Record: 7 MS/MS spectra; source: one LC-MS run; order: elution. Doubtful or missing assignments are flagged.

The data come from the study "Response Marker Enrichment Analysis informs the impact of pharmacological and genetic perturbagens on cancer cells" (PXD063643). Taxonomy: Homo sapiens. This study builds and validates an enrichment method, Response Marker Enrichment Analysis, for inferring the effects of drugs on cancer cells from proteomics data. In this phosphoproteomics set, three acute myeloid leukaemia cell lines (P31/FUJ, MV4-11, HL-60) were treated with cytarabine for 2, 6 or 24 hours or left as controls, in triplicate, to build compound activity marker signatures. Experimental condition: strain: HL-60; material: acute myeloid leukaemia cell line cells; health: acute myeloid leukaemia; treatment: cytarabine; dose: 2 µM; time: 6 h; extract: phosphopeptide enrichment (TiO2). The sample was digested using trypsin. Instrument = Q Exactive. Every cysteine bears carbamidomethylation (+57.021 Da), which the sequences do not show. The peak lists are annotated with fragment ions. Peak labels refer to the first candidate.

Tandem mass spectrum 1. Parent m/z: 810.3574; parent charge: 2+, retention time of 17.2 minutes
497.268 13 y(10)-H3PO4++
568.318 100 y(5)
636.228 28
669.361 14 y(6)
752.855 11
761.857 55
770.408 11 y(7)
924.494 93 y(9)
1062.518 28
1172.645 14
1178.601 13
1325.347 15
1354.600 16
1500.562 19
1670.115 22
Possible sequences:
* TQDPSS(ph)PGTTPPQAR [70%]
* TQDPS(ph)SPGTTPPQAR [10%]
* T(ph)QDPSSPGTTPPQAR [10%]
Neutral mass: 1618.700 Da

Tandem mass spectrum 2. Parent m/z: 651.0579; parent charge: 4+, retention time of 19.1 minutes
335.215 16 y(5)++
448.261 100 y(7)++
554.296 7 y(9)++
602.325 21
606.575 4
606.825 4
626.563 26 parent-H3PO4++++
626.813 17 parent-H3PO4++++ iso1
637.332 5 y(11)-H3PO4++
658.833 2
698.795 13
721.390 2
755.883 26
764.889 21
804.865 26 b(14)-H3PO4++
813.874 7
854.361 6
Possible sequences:
* SRS(ph)PITTNHRPS(ph)PDPEQRPLR [35%]
* S(ph)RSPITTNHRPS(ph)PDPEQRPLR [10%]
* SRSPIT(ph)TNHRPS(ph)PDPEQRPLR [5%]
Neutral mass: 2600.202 Da

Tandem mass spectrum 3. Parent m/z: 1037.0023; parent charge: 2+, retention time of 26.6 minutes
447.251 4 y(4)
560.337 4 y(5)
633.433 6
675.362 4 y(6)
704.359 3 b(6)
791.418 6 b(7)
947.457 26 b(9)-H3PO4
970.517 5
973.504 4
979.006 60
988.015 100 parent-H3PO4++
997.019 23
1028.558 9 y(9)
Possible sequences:
* RYPSSISSS(ph)PQKDLTQAK [50%]
* RYPSSIS(ph)SSPQKDLTQAK [10%]
* RYPSSISS(ph)SPQKDLTQAK [10%]
* RYPS(ph)SISSSPQKDLTQAK [5%]
Neutral mass: 2071.990 Da

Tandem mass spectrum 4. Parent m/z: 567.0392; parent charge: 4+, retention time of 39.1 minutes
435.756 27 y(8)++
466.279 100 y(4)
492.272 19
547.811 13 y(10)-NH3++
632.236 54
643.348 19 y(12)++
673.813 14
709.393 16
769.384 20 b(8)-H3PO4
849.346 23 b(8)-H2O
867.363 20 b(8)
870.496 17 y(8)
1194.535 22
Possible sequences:
* KLAS(ph)QGDSISSQLGPIHPPPR [50%]
* KLASQGDS(ph)ISSQLGPIHPPPR [5%]
Neutral mass: 2264.128 Da

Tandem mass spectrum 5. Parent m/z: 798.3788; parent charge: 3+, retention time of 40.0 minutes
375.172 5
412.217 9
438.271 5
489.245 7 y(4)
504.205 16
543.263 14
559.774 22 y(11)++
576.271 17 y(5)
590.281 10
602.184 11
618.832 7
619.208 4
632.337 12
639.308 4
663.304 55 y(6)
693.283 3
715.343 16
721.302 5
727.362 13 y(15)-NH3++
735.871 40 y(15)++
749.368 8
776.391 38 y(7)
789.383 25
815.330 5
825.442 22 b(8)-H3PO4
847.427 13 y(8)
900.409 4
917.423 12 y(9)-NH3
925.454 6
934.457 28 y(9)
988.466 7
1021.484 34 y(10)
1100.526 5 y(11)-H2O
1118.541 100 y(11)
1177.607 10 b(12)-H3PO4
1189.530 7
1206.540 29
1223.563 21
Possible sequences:
* IATQS(ph)QITPPGTPSSALSSGEQR [40%]
* IATQSQIT(ph)PPGTPSSALSSGEQR [35%]
* IAT(ph)QSQITPPGTPSSALSSGEQR [15%]
Neutral mass: 2392.115 Da

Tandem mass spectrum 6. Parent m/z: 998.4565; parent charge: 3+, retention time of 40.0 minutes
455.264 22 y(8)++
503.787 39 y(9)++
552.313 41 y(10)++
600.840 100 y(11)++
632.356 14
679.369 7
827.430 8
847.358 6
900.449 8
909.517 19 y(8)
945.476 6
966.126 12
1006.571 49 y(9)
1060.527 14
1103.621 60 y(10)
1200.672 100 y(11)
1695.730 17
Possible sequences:
* S(ph)KGS(ph)LEITESQSADAEPPPPPKPDLSR [10%]
* S(ph)KGSLEITESQS(ph)ADAEPPPPPKPDLSR [10%]
* S(ph)KGSLEITES(ph)QSADAEPPPPPKPDLSR [10%]
* SKGSLEITES(ph)QS(ph)ADAEPPPPPKPDLSR [5%]
Neutral mass: 2992.348 Da

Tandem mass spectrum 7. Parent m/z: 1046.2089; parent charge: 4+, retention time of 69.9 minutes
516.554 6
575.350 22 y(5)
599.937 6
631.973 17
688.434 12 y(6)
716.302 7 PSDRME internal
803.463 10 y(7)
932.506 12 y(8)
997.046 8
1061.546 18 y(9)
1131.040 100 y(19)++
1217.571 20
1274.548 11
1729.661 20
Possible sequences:
* LT(ph)PLPEDNSMNVDQDGDPSDRMEVQEQEEDISSLIR [40%]
* LTPLPEDNS(ph)MNVDQDGDPSDRMEVQEQEEDISSLIR [20%]
Neutral mass: 4180.806 Da